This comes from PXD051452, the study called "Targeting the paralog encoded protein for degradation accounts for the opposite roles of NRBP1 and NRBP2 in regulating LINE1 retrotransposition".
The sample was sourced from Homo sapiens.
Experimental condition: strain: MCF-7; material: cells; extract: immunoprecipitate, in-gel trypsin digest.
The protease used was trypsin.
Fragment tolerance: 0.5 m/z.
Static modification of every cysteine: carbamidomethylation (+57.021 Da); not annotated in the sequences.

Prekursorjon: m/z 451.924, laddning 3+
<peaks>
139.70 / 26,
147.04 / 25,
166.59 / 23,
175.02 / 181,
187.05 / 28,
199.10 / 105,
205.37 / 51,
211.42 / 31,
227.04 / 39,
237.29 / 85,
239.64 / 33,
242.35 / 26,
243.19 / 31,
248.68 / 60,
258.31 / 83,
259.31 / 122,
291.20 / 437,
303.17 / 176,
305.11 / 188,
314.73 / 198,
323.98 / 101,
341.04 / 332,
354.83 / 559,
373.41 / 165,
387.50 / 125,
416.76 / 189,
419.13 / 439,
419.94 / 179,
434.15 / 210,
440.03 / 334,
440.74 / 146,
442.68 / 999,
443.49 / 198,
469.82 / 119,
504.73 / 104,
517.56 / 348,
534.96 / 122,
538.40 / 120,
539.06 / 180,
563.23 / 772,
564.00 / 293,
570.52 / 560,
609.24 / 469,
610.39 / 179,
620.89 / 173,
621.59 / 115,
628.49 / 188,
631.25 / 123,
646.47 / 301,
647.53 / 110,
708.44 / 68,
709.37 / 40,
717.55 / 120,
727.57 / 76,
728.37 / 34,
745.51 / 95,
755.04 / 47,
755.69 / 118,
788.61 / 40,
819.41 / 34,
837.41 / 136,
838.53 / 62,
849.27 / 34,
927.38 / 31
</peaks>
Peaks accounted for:
ion	m/z
y1 +R	175.02
y2 +K	303.17
y4 +TL	517.56
y4++	259.31
y5 +E	646.47
y5++	323.98
y6 +V	745.51
y6++	373.41
b3++ +HRD	205.37
b4++ +S	248.68
b5++ +I	305.11
b6 +V	708.44
b6++	354.83
b7 +E	837.41
b7++	419.13
b8++ +T	469.82
b7-H2O	819.41
b5 or y10++	609.24
y5 isotope	647.53
b6 isotope	709.37
b7 isotope	838.53
Peptide: HRDSIVETLKR
Posterior probability: 99%
PTMs: none | Chemical formula: C57H100N20O18 | Calculated mass: 1352.7524 Da | Bond coverage: 8 of 10 | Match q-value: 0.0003 | Protein's organism: Homo sapiens | Observed mass: 1352.750 Da | Stretches of unproven order: H1-D3